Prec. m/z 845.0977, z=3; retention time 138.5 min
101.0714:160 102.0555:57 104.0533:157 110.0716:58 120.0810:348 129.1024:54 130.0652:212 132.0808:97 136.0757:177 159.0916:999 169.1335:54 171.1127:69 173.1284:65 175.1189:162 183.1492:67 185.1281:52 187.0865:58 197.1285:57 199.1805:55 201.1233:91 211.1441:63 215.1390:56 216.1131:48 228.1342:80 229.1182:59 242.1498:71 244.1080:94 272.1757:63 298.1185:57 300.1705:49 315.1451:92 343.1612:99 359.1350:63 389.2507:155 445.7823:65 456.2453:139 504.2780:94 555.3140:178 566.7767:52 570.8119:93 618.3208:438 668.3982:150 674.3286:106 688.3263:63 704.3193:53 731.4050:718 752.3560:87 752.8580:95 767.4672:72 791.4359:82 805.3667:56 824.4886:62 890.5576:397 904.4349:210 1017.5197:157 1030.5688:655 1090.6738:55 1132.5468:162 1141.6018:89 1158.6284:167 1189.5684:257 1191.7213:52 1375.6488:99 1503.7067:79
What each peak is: Imm-Q at 101.0714, Imm-M at 104.0533, Imm-F at 120.0810, Imm-W at 159.0916, TV-CO internal at 173.1284, y(1) at 175.1189, TL-H2O internal at 197.1285, TV internal at 201.1233, TL internal at 215.1390, GW-CO internal at 216.1131, IN internal at 228.1342, ID internal at 229.1182, GW internal at 244.1080, WL-CO internal at 272.1757, WL internal at 300.1705, WQ internal at 315.1451, IND internal at 343.1612, DGW internal at 359.1350, y(3) at 389.2507, LIND internal at 456.2453, y(4) at 504.2780, b(10)++ at 566.7767, y(9)-H2O++ at 570.8119, y(5) at 618.3208, PFRGDT internal at 674.3286, b(12)++ at 688.3263, b(6) at 704.3193, y(6) at 731.4050, b(13)++ at 752.3560, b(13)++ isotope at 752.8580, b(7) at 805.3667, b(8) at 904.4349, b(9) at 1017.5197, y(8) at 1030.5688, b(10) at 1132.5468, y(9)-NH3 at 1141.6018, y(9) at 1158.6284, b(11) at 1189.5684, b(12) at 1375.6488, b(13) at 1503.7067
Plausible peptides: {"MPFRGDTVIDGWQWLINDTLR": "secure"}
Elemental formula: C115H173N31O32S; Calculated monoisotopic mass: 2532.2584 Da; Precursor mass error: +5.1 ppm; Matched intensity: 75%; Observed mass: 2532.271 Da

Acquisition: The sample was taken from Homo sapiens. Triple SILAC (Lys0/Arg0, Lys4/Arg6, Lys8/Arg10) labelling; phosphopeptides enriched by SCX fractionation with TiO2 or by phosphotyrosine immunoprecipitation; proteome fractionated into 10 fractions; TrkA interactome pull-down; LC-MS/MS on Q Exactive. The sample: strain: SH-SY5Y; material: cells; genotype: tetracycline-inducible TrkA expression, induced; treatment: NGF with and without cycloheximide, unstimulated control (SILAC mix); method: Q Exactive, triple SILAC labelling; silac time points: 0 min, 120 min, 120 min with cycloheximide. Enzyme used for proteolysis: trypsin. Peptides were fragmented with HCD.